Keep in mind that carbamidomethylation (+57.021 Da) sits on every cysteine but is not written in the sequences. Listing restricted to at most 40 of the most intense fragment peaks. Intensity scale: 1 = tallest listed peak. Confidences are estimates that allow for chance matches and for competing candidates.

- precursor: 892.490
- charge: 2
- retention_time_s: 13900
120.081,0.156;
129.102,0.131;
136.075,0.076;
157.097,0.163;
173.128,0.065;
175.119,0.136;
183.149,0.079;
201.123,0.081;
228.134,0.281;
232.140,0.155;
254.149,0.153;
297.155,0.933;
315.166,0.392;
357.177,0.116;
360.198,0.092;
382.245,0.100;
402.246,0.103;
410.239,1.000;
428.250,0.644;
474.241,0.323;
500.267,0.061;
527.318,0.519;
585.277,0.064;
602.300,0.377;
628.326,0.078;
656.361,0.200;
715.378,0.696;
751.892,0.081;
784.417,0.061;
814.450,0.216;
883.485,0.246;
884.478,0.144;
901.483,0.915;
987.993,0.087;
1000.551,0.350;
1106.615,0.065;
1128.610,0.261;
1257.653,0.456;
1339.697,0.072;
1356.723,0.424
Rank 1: [Carbamyl]-LASIVEQVSVLQNQGR - fairly confident, 90%
Backbone bonds with an ion: 15 of 15
From protein: Delta-1-pyrroline-5-carboxylate synthase (ALDH18A1, P54886)
Species: Homo sapiens
Precursor neutral mass: 1782.965 Da
Order not shown by the fragments: none
Labelled peaks: 129.10: a1, 157.10: b1, 173.13: SI-CO internal, 175.12: y1, 201.12: SI internal, 228.13: b2, 232.14: y2, 297.16: b3-H2O, 315.17: b3, 357.18: VEQ internal, 360.20: y3, 410.24: b4-H2O, 428.25: b4, 474.24: y4, 527.32: b5, 585.28: y5-NH3, 602.30: y5, 656.36: b6, 715.38: y6, 784.42: b7, 814.45: y7, 883.49: b8, 901.48: y8, 1000.55: y9, 1128.61: y10, 1257.65: y11, 1339.70: y12-NH3, 1356.72: y12

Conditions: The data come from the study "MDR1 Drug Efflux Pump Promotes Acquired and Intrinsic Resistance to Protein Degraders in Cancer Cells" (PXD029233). Sampled organism(s): Homo sapiens. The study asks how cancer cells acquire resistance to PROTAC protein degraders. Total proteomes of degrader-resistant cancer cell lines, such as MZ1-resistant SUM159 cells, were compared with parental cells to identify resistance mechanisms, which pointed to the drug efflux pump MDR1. The sample: strain: SUM159; material: cancer cells; resistance: MZ1-resistant; extract: total proteome. The enzyme used for digestion was trypsin. For these spectra the fragmentation method was HCD.